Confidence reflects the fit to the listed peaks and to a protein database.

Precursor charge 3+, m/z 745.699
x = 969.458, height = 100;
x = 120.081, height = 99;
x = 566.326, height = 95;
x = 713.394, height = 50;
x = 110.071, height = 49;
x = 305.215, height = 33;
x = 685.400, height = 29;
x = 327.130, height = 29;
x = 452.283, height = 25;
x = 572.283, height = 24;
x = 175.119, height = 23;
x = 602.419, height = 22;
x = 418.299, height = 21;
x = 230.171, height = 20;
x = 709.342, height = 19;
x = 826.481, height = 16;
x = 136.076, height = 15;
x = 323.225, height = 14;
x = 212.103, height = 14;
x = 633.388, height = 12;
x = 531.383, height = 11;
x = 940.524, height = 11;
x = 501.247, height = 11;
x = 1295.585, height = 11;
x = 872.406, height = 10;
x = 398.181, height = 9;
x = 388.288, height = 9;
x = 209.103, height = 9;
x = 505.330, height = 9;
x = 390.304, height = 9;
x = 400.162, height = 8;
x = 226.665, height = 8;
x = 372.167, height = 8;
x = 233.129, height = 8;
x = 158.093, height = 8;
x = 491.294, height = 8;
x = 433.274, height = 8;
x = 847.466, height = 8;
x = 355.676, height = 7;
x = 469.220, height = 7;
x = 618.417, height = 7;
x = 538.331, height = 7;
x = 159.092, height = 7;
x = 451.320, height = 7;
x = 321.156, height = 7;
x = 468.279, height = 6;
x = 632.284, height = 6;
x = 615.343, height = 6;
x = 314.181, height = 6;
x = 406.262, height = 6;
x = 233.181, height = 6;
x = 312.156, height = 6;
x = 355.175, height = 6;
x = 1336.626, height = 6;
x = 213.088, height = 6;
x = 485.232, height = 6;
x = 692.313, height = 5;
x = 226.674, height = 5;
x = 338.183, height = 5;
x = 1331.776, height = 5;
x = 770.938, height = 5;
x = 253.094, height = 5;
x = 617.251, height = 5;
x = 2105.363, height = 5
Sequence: (+304.21)-FNFLNPNDPYHAYYR
Chance of being right: 0.99
Other possibilities: none
PTMs: a TMTpro tag on the N-terminus
Calculated mass: 2234.0870 Da
Share of listed intensity explained: 73%
Bonds covered: 12 of 14
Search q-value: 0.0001
Protein: Splicing factor 3A subunit 1 (SF3A1, Q15459)
Residues: 81-95
Precursor neutral mass: 2234.075 Da
Order not fixed by the main ion series: P6-D8
Interpreted peaks:
imm. H	110.071
imm. F	120.081
imm. Y	136.076
y1-NH3	158.093
y1	175.119
int(HA)	209.103
int(NP)	212.103
int(DP)	213.088
tag ion	305.215
y2-NH3	321.156
int(PND)	327.130
y2	338.183
y5(2+)	355.175
int(YHA)	372.167
int(PYH)	398.181
b1	452.283
int(PYHA)	469.220
y7(2+)	485.232
y3	501.247
a2	538.331
b2	566.326
y4	572.283
int(PYHAY)	632.284
a3	685.400
y5-NH3	692.313
y5	709.342
b3	713.394
b4	826.481
y6	872.406
b5	940.524
y7	969.458
y10	1295.585

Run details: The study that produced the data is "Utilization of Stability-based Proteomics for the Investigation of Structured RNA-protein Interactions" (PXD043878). The sample is from Homo sapiens. Experimental condition: strain: LNCaP; material: nuclear lysate. The proteins had been digested by trypsin. MS2 spectra: HCD, acquired on Orbitrap Exploris 480.